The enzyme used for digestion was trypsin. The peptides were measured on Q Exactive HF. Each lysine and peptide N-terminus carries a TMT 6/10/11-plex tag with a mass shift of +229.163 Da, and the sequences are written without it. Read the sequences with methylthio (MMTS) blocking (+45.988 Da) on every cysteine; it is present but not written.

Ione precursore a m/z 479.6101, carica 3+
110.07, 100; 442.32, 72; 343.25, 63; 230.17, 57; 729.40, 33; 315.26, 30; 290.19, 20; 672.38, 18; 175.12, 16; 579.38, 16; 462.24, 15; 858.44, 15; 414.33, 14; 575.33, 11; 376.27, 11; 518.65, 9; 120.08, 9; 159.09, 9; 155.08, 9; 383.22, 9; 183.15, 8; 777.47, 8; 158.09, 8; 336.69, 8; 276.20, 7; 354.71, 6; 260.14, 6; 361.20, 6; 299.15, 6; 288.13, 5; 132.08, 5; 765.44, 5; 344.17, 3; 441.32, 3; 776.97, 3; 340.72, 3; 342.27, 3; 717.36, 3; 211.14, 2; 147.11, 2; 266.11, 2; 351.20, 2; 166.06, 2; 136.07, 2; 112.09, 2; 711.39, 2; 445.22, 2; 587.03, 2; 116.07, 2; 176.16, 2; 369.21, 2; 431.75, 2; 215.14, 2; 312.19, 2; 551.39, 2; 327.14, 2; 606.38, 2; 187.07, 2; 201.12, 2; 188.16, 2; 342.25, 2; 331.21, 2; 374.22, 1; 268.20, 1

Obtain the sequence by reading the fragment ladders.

The uncharged mass of the precursor at m/z 479.6101 (3+) is 1435.808 Da.

y ladder, read from the C-terminal end, beginning with water plus a proton (19.018):
y1 175.12: +156.10 = R
y2 361.20: +186.08 = W
y3 462.24: +101.04 = T
y4 575.33: +113.09 = L/I
y5 672.38: +97.05 = P
y6 729.40: +57.02 = G
y7 858.44: +129.04 = E
Delta (MH+ - last y): 578.38 = an unassigned stretch

The b-ion series, read from the N-terminus, with a start of 1.007 (one proton):
b1 343.25: +342.24 = L/I with the terminal +229.16
b2 442.32: +99.07 = V
b3 579.38: +137.06 = H
b? 765.44: +186.06 = a gap that fits W, or A + D, or E + G (order open)

The peptide assignment is LVHEGPLTWR, for which the calculated mass is 1435.814 Da. The steps do not tell L from I, so the letters chosen there are not shown by the ladders.

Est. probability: 99%
Peak annotations: imm. H (110.07), imm. R-NH3 (112.09), int(GP) (155.08), y1-NH3 (158.09), imm. W (159.09), y1 (175.12), int(PL-CO) (183.15), int(EG) (187.07), int(PL) (211.14), int(LT) (215.14), whole tag (230.17), int(TW-CO) (260.14), int(TW) (288.13), b3++ (290.19), int(PLT) (312.19), a1 (315.26), y5++ (336.69), b1 (343.25), y2-NH3 (344.17), b4++ (354.71), y2 (361.20), int(GPLT) (369.21), b5-H2O++ (374.22), b5++ (383.22), a2 (414.33), b6++ (431.75), b2 (442.32), y3-NH3 (445.22), y3 (462.24), a3 (551.39), y4 (575.33), b3 (579.38), y5 (672.38), y6-H2O (711.39), y6 (729.40), b5 (765.44), y7 (858.44)